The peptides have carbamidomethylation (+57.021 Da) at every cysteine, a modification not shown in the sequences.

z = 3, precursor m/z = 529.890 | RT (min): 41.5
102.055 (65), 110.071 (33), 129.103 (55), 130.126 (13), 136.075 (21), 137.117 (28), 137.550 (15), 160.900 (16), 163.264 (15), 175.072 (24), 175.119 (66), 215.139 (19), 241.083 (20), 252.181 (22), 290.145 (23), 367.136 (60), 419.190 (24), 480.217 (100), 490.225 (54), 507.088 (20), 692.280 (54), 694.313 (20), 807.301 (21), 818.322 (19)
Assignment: HNDIVDSDSDAEDR, probability 99%
Modified residues: none; Protein match: Nucleolar protein 14 (NOP14, P78316)
Peak annotations: [(102.055, "imm E"), (110.071, "imm H"), (175.119, "y1+"), (290.145, "y2+"), (367.136, "b3+"), (419.190, "y3+"), (480.217, "b4+"), (490.225, "y4+"), (692.280, "y6+"), (694.313, "b6+"), (807.301, "y7+")]

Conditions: Source organism: Homo sapiens. Digested with trypsin. Frag. method: HCD.